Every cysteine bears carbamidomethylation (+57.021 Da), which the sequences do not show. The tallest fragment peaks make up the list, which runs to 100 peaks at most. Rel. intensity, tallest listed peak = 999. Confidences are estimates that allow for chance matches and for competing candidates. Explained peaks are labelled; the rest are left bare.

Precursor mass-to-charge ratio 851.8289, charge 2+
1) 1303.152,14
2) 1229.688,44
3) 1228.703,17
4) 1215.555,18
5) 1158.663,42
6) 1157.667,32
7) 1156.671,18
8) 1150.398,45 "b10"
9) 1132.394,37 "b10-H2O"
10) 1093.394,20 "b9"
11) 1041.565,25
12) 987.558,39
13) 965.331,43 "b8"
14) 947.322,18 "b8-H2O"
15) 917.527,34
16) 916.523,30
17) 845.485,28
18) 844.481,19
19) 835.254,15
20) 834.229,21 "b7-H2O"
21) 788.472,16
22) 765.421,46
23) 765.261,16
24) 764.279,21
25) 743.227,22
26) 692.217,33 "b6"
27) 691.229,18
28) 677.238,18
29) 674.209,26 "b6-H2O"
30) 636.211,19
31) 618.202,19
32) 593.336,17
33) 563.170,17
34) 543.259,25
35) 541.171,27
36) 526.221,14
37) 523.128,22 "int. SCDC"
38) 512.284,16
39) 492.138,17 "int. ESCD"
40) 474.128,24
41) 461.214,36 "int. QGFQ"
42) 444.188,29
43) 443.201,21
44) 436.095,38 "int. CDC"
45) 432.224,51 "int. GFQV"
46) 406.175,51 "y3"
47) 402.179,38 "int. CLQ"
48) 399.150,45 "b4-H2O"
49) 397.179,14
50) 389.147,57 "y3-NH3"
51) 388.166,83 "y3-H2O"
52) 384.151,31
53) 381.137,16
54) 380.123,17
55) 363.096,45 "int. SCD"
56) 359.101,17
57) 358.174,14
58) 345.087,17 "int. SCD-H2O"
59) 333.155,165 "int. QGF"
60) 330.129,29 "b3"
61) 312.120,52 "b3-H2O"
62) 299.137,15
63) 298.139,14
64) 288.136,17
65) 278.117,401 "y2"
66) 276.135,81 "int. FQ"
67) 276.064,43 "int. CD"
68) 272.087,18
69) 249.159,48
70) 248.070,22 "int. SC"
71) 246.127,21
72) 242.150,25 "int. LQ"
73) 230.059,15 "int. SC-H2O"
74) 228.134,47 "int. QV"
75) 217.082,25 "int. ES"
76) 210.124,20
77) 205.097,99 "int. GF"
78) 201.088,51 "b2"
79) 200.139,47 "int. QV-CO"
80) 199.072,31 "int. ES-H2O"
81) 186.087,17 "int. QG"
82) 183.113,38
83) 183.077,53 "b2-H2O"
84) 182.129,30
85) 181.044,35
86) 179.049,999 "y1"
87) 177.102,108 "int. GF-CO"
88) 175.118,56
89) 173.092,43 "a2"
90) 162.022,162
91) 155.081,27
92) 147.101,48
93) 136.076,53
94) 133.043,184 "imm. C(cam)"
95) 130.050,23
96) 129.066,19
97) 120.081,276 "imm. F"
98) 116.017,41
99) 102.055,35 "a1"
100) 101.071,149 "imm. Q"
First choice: EAESCDCLQGFQVC
Estimated probability: 0.99
Next best: nothing close
PTMs: only the fixed ones; Formula: C67H103N19O27S3; Calculated monoisotopic mass: 1701.6433 Da; Cleavages seen: 9 of 13; Precursor neutral mass: 1701.643 Da

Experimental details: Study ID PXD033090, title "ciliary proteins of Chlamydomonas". Species of origin: Chlamydomonas reinhardtii. Cilia isolated by pH shock deciliation and sucrose gradient; RIPA lysis, acetone precipitation, reduction/alkylation, trypsin digestion in SDC; nano-LC C18 (EASY-nLC1200) on Q Exactive HF-X, DDA top 20 HCD; label-free quantification. Experimental condition: strain: 21gr (CC-1690, mt+); genotype: wild type; material: cilia. Protease for the digest: trypsin. Fragmentation = HCD.